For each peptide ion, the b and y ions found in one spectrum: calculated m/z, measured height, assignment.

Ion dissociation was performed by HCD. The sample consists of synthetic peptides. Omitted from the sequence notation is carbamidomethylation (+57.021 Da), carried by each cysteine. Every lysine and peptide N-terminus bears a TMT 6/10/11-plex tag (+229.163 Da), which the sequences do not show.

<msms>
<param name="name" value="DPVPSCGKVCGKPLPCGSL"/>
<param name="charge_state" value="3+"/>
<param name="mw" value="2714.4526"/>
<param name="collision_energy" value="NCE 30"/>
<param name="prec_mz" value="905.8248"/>
<Mz>1416.7540 1317.6857 1299.7131 1186.1387 1157.6550 1100.6335 1092.1178 1088.0781 996.0356 987.0494 916.0203 779.9097 743.3756 725.4031 699.8944 659.3464 650.3602 646.3229 541.3184 533.2388 442.2499 436.1860 345.1971</Mz>
<intensity>1 4 1 14 3 2 8 17 2 11 2 5 12 3 8 4 9 2 30 44 9 4 100</intensity>
<annotation>"y11" "y10" "b8" "y18^2" "y9" "y8" "b14^2" "y16^2" "y14^2" "b12^2" "y13^2" "b10^2" "y7" "b5" "b9^2" "y10^2" "b8^2" "y6" "b3" "y5" "b2" "y4" "b1"</annotation>
</msms>

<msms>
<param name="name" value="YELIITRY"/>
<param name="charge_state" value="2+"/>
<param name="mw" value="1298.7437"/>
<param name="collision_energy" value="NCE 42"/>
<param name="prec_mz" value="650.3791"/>
<Mz>962.5760 907.5247 861.5283 778.4822 748.4443 665.3981 635.3602 559.8422 552.3140 522.2761 439.2299 393.2336 338.1823 182.0812</Mz>
<intensity>7 18 14 15 72 6 100 6 6 63 5 16 5 3</intensity>
<annotation>"b6" "y7" "b5" "y6" "b4" "y5" "b3" "b7^2" "y4" "b2" "y3" "b1" "y2" "y1"</annotation>
</msms>

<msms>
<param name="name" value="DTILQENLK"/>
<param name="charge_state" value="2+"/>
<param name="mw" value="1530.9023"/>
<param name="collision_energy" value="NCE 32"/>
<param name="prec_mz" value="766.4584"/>
<Mz>1187.7197 1156.6411 1086.6720 1043.5570 973.5880 929.5141 860.5039 800.4716 732.4453 672.4130 603.4027 559.3289 489.3598 487.2976 446.2448 376.2757 345.1971</Mz>
<intensity>41 31 25 45 81 50 72 56 60 84 62 100 32 4 77 82 71</intensity>
<annotation>"y8" "b8" "y7" "b7" "y6" "b6" "y5" "b5" "y4" "b4" "y3" "b3" "y2" "y6^2" "b2" "y1" "b1"</annotation>
</msms>

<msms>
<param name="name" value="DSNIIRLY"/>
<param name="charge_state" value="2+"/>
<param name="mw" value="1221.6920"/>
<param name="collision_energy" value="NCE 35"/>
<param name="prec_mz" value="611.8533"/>
<Mz>878.5094 791.4774 772.4402 677.4344 659.3562 564.3504 546.2721 521.3163 464.7743 451.2664 432.2292 345.1971 295.1652 182.0812</Mz>
<intensity>41 6 22 4 74 5 43 21 100 10 5 29 13 8</intensity>
<annotation>"y7" "y6" "b5" "y5" "b4" "y4" "b3" "b7^2" "b6^2" "y3" "b2" "b1" "y2" "y1"</annotation>
</msms>

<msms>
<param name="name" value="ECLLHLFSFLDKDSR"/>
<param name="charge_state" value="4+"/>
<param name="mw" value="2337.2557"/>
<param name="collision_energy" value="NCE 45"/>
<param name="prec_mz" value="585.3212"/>
<Mz>1343.7157 1196.6472 1109.6152 1082.5792 962.5468 882.4705 849.4628 745.4116 734.4358 728.9035 672.3615 632.3275 598.8273 555.3113 519.2435 498.2809 441.7389 425.2350 377.1779 367.7216 359.2128 262.1510 175.1190</Mz>
<intensity>2 6 2 7 3 3 4 83 5 6 10 94 6 3 100 3 15 2 2 9 31 96 21</intensity>
<annotation>"y9" "y8" "y7" "b14^2" "y6" "b5" "y5" "b4" "y4" "y10^2" "y9^2" "b3" "y8^2" "y7^2" "b2" "b6^2" "b5^2" "y5^2" "y3" "y4^2" "b1" "y2" "y1"</annotation>
</msms>

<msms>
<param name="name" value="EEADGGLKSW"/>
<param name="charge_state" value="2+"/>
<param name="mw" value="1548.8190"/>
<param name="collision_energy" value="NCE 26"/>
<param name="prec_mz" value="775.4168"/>
<Mz>1062.5781 991.5410 876.5141 819.4926 788.3624 762.4711 731.3409 674.3195 673.3718 649.3871 629.8558 559.2925 488.2554 359.2128</Mz>
<intensity>8 10 69 4 3 4 5 100 48 9 57 10 21 20</intensity>
<annotation>"y8" "y7" "y6" "y5" "b6" "y4" "b5" "b4" "b9^2" "y3" "b8^2" "b3" "b2" "b1"</annotation>
</msms>

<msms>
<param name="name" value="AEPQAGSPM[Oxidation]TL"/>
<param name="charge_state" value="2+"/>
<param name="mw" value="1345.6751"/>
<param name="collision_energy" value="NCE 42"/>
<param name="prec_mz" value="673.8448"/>
<Mz>870.4518 783.4199 726.3984 655.3613 527.3027 477.2378 430.2499 380.1850 301.2073 233.1496 132.1019</Mz>
<intensity>19 27 27 44 10 11 100 4 23 9 5</intensity>
<annotation>"b7" "b6" "b5" "b4" "b3" "y4" "b2" "y3" "b1" "y2" "y1"</annotation>
</msms>

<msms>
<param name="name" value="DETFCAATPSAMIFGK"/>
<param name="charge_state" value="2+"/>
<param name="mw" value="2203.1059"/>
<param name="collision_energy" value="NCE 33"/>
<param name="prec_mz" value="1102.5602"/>
<Mz>1624.7549 1511.6708 1380.6302 1322.7340 1309.5931 1251.6969 1180.6598 1125.5084 1079.6121 1024.4607 982.5593 953.4236 895.5273 882.3865 824.4902 580.3656 433.2972 376.2757</Mz>
<intensity>5 8 6 12 5 19 28 60 100 53 5 35 9 32 17 56 46 21</intensity>
<annotation>"b13" "b12" "b11" "y11" "b10" "y10" "y9" "b8" "y8" "b7" "y7" "b6" "y6" "b5" "y5" "y3" "y2" "y1"</annotation>
</msms>

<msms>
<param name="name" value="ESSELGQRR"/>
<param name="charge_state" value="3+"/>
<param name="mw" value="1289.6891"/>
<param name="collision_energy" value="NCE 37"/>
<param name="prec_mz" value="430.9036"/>
<Mz>832.4250 662.3195 558.7960 533.2769 516.3001 466.7491 446.2448 359.2128 331.2201 315.1957 175.1190</Mz>
<intensity>7 100 7 57 8 33 34 22 9 47 85</intensity>
<annotation>"b6" "b4" "b8^2" "b3" "y4" "y8^2" "b2" "b1" "y2" "y5^2" "y1"</annotation>
</msms>

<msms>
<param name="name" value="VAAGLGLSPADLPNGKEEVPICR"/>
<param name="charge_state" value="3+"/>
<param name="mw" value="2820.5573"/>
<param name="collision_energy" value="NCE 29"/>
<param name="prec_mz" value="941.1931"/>
<Mz>1924.0160 1640.8992 1527.8151 1324.2301 1294.7568 1247.1703 1211.6517 1181.6727 1176.1332 1147.6224 1139.1464 1091.0804 1089.6122 1025.0908 1006.0276 962.5116 960.5696 902.4400 898.5559 878.4667 820.9532 811.5239 773.3975 764.4112 698.4398 658.8633 644.3549 641.4184 545.2864 528.3343 471.3128 400.2757 335.1496 329.2386 175.1190</Mz>
<intensity>5 5 26 6 13 17 10 49 9 5 16 14 12 5 13 23 5 8 45 5 100 25 7 36 24 8 15 21 32 18 17 22 3 30 14</intensity>
<annotation>"y15" "y12" "y11" "b22^2" "b12" "y22^2" "y21^2" "b11" "y20^2" "y19^2" "b19^2" "y18^2" "b18^2" "b17^2" "y16^2" "y15^2" "b16^2" "y7" "b8" "y13^2" "y12^2" "b7" "y6" "y11^2" "b6" "y9^2" "y5" "b5" "y4" "b4" "b3" "b2" "y2" "b1" "y1"</annotation>
</msms>

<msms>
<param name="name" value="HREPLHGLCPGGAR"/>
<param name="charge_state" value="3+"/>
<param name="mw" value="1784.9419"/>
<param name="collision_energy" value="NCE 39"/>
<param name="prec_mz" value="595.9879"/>
<Mz>1134.5836 924.4468 862.5096 787.3879 770.9039 742.3931 730.3665 665.3560 617.2824 585.3407 528.7986 519.2691 500.2879 462.7271 457.2518 326.6901 303.1775 175.1190</Mz>
<intensity>16 34 18 93 19 14 30 30 48 32 40 13 54 43 78 22 14 100</intensity>
<annotation>"y11" "y9" "b5" "y8" "b12^2" "b11^2" "y7" "b9^2" "y6" "b8^2" "b7^2" "y10^2" "b6^2" "y9^2" "y5" "b3^2" "y3" "y1"</annotation>
</msms>

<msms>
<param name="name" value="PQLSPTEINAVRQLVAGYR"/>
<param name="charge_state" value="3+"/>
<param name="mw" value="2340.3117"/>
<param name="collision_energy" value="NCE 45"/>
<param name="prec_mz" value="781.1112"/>
<Mz>1280.7048 1209.6677 1095.6248 982.5406 944.0260 938.5463 887.4839 853.4981 843.9680 832.4701 806.4519 768.4408 680.3964 678.3933 655.3976 568.3656 566.8329 565.3093 466.2408 455.2816 395.2037 338.1823 327.2230 175.1190</Mz>
<intensity>6 6 8 39 5 5 8 19 11 7 28 4 16 19 75 56 5 20 21 67 14 3 5 100</intensity>
<annotation>"b10" "b9" "b8" "b7" "y17^2" "b15^2" "y16^2" "b6" "y15^2" "b13^2" "y7" "b12^2" "y12^2" "y6" "b4" "b3" "y10^2" "y5" "y4" "b2" "y3" "y2" "b1" "y1"</annotation>
</msms>